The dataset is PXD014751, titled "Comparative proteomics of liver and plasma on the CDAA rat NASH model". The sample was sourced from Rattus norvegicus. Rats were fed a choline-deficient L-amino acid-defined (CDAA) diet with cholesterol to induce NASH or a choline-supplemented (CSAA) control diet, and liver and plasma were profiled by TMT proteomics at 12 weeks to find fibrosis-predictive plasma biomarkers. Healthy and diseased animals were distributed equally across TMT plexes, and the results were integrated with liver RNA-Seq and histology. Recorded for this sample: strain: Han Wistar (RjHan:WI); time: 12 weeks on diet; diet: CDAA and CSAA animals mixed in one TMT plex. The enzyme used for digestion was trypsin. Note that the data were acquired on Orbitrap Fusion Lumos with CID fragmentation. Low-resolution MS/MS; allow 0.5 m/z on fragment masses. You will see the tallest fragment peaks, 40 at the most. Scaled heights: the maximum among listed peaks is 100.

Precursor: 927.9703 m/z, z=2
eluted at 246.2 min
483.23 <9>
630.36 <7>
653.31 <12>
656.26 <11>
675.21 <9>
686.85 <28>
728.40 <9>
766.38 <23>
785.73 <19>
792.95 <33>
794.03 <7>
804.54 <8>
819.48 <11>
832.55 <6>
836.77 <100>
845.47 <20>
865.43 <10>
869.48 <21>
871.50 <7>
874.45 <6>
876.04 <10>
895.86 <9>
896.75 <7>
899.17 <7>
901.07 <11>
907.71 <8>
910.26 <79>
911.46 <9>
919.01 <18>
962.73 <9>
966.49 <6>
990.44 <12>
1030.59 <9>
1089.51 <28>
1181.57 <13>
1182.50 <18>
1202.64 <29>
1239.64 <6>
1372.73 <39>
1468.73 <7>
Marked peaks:
- y4, 483.23
- y6 +GI, 653.31
- y7 +L, 766.38
- y8 +V, 865.43
- y11 +DMA, 1182.50
- y12 +G, 1239.64
- b8, 990.44
- b9 +V, 1089.51
- b10 +L, 1202.64
- b12 +GI, 1372.73
- precursor-H2O++, 919.01
Possible sequences:
1) [TMT6plex]-EGSIGDMAVLGITESF 0.90
Formula: C78[13C]4H132N17[15N]O28S | Error: -1.3 ppm | Explained intensity: 29% | Cleavages seen: 6 of 15 | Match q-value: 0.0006 | Source protein: T-complex protein 1 subunit beta (Cct2, Q5XIM9) | Measured neutral mass: 1853.926 Da | Specificity: one end was not made by the enzyme